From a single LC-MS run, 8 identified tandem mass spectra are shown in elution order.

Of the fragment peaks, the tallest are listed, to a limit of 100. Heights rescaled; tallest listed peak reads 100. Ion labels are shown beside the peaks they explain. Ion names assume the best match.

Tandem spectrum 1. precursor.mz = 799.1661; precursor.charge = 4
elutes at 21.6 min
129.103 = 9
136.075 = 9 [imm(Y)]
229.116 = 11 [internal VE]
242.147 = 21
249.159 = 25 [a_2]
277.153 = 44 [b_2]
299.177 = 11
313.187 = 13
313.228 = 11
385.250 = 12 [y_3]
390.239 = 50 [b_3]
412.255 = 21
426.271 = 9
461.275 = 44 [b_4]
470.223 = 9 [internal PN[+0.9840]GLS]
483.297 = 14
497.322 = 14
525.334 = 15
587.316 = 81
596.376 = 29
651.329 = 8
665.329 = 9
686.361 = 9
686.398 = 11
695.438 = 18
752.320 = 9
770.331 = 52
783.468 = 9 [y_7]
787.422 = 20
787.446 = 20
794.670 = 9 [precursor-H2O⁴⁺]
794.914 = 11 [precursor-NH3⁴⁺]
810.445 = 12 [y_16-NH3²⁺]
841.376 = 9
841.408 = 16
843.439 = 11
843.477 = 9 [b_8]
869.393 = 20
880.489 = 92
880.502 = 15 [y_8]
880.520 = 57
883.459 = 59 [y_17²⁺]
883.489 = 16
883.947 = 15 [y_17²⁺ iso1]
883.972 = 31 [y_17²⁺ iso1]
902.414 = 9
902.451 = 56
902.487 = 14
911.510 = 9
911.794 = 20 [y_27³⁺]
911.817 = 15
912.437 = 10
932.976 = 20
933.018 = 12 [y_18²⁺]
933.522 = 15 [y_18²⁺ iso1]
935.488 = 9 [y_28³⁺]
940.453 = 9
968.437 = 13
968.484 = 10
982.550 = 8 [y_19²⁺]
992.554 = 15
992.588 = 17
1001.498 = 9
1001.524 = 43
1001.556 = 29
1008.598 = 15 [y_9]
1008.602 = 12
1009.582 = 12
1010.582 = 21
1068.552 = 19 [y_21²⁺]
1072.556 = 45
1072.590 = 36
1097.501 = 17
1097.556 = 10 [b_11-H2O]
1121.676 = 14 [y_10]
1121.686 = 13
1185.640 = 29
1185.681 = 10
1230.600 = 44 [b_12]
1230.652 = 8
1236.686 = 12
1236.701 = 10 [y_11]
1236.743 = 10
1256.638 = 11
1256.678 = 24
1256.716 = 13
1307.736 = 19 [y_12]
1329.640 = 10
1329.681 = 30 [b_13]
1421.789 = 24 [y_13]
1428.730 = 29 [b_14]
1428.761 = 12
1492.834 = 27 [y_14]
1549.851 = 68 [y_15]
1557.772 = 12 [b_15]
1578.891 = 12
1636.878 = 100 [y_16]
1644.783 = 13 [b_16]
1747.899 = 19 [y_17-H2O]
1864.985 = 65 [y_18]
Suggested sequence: YIIAPN[+0.9840]GLSQGDVVESGANADIKPGNNLPLR
Conf.: good
Chemical formula: C139H225N39O47; Precursor mass error: -1.9 ppm; Order not shown by the fragments: Y1-I2, P5-L8, S9-Q10, G11-D12, G25-L28, P29-R31

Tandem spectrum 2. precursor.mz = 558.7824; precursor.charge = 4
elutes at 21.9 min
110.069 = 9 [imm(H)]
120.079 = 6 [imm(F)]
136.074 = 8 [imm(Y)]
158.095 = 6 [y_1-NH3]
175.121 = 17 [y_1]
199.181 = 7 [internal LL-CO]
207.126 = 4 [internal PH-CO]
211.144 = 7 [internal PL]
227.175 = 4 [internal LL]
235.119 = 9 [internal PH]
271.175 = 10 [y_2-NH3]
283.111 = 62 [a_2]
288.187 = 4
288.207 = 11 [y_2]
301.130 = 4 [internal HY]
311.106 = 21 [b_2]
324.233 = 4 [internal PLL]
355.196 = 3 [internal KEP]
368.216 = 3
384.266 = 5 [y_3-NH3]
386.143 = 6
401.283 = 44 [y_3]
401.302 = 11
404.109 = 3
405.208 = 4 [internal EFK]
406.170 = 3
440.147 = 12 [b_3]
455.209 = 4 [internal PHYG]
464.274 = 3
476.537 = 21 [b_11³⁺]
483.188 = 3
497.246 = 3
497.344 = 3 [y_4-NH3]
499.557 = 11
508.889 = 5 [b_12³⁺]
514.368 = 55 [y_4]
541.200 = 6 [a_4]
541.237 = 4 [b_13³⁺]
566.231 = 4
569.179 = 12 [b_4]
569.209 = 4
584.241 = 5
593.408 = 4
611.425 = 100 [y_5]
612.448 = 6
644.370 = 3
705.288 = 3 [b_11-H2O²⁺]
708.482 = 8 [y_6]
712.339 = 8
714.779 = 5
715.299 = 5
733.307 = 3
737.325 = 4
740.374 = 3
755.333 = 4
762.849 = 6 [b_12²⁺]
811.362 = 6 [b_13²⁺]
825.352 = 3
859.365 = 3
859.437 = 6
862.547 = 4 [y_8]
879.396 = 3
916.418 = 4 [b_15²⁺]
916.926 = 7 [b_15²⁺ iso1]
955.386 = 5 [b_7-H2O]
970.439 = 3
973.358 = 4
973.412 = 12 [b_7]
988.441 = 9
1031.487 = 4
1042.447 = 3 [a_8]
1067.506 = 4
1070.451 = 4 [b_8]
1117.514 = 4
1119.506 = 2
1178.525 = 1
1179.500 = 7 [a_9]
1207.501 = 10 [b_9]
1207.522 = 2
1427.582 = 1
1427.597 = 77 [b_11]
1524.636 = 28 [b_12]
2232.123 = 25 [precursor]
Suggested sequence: M[+31.9898]FEEFKEPHYGPPPLLLR
Conf.: good
Chemical formula: C105H154N24O28S; Precursor mass error: -3.6 ppm; Order not shown by the fragments: M1-F2, F5-E7

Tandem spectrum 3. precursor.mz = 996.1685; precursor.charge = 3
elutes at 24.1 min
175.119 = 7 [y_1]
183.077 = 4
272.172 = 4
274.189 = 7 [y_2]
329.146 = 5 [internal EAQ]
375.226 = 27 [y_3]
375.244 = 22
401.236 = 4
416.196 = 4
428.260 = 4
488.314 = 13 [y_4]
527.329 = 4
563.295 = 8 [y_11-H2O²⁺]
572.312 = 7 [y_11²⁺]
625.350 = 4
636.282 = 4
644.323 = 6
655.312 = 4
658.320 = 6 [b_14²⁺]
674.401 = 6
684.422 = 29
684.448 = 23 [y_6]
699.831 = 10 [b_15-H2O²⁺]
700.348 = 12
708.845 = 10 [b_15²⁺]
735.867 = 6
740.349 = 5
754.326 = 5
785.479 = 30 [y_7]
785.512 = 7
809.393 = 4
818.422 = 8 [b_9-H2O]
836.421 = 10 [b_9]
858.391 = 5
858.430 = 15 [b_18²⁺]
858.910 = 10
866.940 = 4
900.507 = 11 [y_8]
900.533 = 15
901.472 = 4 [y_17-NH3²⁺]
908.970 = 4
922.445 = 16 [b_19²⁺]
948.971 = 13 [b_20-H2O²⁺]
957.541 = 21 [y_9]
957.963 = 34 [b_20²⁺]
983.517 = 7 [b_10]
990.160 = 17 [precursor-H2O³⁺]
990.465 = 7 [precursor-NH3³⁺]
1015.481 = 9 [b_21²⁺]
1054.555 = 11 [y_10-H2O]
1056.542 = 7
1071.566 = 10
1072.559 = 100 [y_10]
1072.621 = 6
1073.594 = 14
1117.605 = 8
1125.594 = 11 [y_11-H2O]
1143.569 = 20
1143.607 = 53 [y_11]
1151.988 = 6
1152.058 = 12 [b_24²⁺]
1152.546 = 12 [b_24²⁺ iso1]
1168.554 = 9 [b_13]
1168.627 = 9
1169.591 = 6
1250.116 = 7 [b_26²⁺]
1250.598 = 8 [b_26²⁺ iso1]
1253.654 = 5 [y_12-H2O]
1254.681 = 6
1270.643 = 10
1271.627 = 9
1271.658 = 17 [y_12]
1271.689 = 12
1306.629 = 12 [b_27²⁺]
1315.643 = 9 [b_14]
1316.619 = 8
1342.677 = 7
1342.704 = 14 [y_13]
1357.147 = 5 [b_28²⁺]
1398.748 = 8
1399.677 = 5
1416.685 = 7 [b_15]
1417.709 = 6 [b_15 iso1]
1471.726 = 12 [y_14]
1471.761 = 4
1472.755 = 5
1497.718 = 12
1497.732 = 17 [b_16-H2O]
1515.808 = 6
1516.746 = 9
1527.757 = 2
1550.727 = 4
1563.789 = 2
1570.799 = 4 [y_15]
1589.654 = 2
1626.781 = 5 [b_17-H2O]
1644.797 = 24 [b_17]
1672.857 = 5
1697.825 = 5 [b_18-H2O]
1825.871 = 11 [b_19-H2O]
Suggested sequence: EGGVGVHSIFGGAFTVEAQAN[+0.9840]GDTPVITVR
Conf.: firm
Chemical formula: C131H204N36O44; Precursor mass error: +0.2 ppm; Order not shown by the fragments: E1-I9, G11-A13, P25-V26

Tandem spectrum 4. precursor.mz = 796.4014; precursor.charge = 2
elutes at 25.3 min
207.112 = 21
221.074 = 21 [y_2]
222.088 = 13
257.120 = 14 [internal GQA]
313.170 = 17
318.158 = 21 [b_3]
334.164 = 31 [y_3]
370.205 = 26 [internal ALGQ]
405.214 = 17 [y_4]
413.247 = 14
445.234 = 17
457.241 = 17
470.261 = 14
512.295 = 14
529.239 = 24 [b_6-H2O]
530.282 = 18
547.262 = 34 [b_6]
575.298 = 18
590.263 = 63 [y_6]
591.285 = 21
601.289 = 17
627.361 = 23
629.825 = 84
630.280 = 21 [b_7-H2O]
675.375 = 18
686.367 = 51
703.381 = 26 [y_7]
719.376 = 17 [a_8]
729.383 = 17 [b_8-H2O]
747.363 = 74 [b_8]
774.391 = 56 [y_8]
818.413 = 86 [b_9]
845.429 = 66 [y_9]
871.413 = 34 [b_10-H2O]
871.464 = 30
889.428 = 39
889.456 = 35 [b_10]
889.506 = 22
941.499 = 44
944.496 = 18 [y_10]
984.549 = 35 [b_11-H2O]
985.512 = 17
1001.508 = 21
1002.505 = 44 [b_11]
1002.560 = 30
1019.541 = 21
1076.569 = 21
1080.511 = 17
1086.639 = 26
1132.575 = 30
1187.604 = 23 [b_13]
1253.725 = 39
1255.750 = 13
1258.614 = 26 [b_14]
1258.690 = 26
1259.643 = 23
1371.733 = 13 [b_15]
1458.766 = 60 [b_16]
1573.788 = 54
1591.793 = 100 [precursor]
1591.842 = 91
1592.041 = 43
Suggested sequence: M[+15.9949]GISAATVAALGQALSD
Conf.: firm
Chemical formula: C66H114N18O25S; Precursor mass error: -2.6 ppm; Specificity: one end was not made by the enzyme; Order not shown by the fragments: M1-I3, S4-A6, G12-Q13

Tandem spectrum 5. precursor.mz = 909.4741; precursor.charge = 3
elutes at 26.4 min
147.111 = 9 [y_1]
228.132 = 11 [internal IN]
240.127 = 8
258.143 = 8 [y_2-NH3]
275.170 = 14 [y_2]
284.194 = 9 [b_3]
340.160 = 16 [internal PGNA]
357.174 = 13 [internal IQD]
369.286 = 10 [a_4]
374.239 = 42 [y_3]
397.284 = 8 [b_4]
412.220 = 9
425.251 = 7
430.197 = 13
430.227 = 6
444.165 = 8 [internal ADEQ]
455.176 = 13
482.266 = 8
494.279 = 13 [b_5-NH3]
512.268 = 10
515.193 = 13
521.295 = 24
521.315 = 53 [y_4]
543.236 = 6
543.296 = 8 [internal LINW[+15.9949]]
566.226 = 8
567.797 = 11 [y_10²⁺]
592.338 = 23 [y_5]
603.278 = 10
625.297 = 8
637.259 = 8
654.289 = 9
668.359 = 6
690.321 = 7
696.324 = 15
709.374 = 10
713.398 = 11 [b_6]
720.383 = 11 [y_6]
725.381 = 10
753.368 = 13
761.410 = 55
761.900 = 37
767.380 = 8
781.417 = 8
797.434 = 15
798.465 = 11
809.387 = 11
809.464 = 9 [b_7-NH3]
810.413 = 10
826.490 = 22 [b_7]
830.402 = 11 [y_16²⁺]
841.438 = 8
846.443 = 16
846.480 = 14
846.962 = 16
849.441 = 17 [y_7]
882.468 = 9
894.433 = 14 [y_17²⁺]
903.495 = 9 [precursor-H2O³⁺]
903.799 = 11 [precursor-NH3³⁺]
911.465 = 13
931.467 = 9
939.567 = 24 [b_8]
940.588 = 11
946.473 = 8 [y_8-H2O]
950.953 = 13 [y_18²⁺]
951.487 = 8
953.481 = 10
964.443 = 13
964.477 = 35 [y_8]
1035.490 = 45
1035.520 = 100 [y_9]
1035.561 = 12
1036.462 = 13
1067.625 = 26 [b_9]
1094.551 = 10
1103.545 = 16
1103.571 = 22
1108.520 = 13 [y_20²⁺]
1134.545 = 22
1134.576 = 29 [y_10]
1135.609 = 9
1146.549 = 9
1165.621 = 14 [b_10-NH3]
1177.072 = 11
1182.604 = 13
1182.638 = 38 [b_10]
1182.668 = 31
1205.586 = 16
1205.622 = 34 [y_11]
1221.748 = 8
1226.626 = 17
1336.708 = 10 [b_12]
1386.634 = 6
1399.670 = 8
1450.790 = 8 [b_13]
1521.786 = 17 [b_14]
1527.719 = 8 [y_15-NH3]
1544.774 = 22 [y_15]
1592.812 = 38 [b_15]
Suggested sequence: IGLINW[+15.9949]LIQDPGNAAVADEQAFVQK
Conf.: good
Chemical formula: C123H192N32O38; Precursor mass error: -2.6 ppm; Order not shown by the fragments: I1-L3, P11-G12

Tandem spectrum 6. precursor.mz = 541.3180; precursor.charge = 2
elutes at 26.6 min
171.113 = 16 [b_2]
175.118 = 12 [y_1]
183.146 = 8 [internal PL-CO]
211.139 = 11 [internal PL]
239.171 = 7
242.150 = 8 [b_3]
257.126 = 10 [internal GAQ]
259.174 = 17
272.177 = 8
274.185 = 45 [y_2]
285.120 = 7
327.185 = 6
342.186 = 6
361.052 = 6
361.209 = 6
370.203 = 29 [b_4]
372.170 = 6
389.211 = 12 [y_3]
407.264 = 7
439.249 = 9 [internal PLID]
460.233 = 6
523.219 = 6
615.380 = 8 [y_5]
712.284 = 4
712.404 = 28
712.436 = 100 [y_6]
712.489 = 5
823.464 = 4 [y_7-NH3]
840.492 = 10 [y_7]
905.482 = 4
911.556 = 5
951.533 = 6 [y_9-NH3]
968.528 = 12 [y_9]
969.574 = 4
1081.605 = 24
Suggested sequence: LGAQPLIDVR
Conf.: firm
Chemical formula: C48H84N14O14; Precursor mass error: -7.1 ppm; Specificity: one end was not made by the enzyme; Order not shown by the fragments: none

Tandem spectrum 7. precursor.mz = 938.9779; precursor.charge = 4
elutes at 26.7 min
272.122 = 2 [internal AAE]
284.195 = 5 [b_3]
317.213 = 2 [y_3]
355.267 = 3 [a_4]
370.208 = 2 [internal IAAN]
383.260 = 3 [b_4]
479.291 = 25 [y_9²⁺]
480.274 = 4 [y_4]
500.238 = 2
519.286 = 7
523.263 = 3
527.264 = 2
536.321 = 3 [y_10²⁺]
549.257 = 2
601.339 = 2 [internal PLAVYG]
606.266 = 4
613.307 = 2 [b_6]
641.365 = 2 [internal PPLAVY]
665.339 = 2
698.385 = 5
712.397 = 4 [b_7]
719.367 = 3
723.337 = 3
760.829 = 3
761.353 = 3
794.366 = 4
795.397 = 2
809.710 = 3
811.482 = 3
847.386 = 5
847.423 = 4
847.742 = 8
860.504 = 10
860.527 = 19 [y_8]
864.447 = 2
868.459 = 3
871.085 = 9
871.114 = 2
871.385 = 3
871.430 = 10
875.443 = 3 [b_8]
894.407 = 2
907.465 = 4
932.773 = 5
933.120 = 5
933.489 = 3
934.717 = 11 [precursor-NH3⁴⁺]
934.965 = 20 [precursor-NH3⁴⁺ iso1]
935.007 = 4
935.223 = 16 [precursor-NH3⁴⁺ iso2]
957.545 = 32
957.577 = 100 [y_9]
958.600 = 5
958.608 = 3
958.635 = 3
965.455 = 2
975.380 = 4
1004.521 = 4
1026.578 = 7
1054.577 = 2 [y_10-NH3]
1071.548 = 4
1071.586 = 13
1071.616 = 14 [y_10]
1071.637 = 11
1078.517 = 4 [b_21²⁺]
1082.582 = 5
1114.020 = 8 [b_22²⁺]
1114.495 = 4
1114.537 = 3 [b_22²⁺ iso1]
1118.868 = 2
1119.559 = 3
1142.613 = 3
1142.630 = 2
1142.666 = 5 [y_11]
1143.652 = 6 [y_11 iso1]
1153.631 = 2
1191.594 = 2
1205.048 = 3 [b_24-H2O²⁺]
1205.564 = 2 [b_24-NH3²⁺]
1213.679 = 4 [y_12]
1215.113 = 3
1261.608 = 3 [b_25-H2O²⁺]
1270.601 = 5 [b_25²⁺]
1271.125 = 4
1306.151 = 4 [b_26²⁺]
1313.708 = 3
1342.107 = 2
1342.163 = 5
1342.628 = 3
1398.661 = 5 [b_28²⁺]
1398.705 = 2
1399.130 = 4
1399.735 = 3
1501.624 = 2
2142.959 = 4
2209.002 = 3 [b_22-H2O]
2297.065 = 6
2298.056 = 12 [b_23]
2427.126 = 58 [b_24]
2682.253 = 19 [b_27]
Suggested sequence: IGLVN[+0.9840]DVYDDADQTLAAAHATAAEIAANPPLAVYGIK
Conf.: good
Chemical formula: C167H262N42O56; Precursor mass error: -3.2 ppm; Order not shown by the fragments: I1-L3, N5-D6, D9-T21, P30-V33, G35-K37

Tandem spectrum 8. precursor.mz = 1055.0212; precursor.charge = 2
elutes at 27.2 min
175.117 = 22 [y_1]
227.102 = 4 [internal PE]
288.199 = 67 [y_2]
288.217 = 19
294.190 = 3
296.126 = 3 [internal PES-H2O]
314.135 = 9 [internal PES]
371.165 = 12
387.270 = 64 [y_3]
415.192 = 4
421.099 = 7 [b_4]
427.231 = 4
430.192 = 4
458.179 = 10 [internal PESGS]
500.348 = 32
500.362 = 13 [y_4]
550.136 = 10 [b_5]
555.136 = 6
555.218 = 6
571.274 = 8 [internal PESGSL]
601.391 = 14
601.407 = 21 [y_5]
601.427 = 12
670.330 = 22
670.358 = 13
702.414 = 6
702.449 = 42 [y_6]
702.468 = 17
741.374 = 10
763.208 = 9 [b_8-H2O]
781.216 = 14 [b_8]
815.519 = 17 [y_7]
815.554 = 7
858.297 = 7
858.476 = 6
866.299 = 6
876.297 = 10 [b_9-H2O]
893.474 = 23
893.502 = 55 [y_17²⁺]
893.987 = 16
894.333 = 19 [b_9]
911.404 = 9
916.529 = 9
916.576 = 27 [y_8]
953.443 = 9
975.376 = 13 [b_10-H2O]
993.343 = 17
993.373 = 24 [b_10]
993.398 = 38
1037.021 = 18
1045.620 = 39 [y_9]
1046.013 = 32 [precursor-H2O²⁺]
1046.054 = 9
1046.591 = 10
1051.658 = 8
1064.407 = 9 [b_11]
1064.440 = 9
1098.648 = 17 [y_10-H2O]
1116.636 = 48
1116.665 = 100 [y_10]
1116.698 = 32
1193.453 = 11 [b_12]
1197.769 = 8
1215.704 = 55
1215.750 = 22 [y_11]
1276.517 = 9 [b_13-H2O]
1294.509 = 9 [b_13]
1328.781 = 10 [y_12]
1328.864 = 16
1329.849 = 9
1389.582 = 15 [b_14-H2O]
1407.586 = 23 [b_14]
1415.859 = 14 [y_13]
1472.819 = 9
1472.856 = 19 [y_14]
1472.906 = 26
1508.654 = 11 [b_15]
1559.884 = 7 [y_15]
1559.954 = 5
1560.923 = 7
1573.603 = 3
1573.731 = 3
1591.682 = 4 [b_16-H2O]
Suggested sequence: GC[+47.9847]DPESGSLVAETLTTLVLR
Conf.: good
Chemical formula: C87H149N23O35S; Precursor mass error: -1.4 ppm; Order not shown by the fragments: G1-D3

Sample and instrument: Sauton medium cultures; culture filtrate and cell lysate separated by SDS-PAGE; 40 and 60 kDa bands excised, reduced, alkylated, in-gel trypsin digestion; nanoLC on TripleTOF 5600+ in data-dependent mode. Recorded for this sample: organism: Mycobacterium bovis BCG; medium: Sauton medium; extract: SDS-PAGE gel band, in-gel trypsin digest. The digesting enzyme was trypsin. The instrument used was TripleTOF 5600.